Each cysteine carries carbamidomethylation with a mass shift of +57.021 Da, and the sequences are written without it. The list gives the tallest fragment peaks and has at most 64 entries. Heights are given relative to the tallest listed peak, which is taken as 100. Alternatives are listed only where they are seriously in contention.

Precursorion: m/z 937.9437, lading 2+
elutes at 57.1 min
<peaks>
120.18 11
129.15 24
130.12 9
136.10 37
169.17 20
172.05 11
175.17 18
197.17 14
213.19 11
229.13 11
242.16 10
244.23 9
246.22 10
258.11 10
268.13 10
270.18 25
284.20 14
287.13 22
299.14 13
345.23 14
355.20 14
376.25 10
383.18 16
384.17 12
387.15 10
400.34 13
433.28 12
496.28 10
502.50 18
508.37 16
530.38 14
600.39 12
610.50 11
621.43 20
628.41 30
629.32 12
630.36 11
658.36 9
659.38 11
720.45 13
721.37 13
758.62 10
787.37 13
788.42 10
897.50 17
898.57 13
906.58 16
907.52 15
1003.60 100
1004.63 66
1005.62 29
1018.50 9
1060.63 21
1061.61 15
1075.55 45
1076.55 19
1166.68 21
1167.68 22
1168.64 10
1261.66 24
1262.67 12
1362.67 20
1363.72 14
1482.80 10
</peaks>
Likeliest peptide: NGDLLTWGCAEQGQLGR
Confidence: 99%
Modifications: only the fixed ones; Calculated monoisotopic mass: 1873.8741 Da; Explained intensity: 28%; Bonds covered: 12 of 16; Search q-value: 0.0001; Source protein: RCC1-like domain-containing protein (A0A913X036); Residues: 203-219; Organism: Exaiptasia diaphana; Precursor neutral mass: 1873.873 Da; Residues whose order the peaks leave open: N1-G2, C9-A10, G13-Q14, L15-G16
Ions assigned:
ion	m/z
b2	172.05
y1	175.17
b3-17	270.18
b3	287.13
y3	345.23
b4-17	383.18
b4	400.34
b5-17	496.28
y5	530.38
y6	658.36
y7	787.37
y9	1018.50
y10	1075.55
y10+i	1076.55
y11	1261.66
y11+i	1262.67
y12	1362.67
y12+i	1363.72

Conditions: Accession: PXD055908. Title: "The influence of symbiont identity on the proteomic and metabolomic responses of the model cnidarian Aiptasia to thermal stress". The analysed material came from Exaiptasia diaphana. Sample details: material: host tissue fraction (symbionts removed). The proteins were cleaved with trypsin. Fragmentation was carried out by HCD, with Orbitrap Fusion Lumos as the instrument. Fragment masses are of low resolution, good to about 0.5 m/z.